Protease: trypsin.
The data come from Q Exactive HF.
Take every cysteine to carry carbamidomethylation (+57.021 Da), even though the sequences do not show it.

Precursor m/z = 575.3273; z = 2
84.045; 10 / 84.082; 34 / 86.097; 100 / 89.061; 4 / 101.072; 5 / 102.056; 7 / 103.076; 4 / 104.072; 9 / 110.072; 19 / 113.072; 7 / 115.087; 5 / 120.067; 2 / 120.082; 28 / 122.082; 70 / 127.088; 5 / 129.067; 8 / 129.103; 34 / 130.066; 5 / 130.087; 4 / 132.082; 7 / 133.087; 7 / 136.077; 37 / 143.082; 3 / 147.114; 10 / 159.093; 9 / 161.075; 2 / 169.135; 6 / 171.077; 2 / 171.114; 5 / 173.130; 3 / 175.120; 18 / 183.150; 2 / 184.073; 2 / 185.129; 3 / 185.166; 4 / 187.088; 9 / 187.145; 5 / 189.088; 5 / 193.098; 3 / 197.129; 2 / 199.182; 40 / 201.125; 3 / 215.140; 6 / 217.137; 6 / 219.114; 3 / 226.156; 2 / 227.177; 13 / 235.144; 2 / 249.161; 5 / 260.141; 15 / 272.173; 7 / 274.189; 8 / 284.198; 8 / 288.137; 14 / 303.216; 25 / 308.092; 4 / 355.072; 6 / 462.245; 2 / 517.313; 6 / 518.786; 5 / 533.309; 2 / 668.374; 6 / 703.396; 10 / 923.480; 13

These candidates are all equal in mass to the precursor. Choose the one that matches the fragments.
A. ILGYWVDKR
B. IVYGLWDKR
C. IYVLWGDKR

It is A, ILGYWVDKR. Count the b and y ions that match: 9 for A, 3 for B and 3 for C.

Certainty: high
Fragment matches:
86.097  immonium L/I
199.182  a2
136.077  immonium Y
84.082  immonium K-NH3
303.216  y2
175.120  y1
923.480  y7
227.177  b2
703.396  y5
159.093  immonium W
284.198  b3
517.313  y4
518.786  y8²⁺
462.245  y7²⁺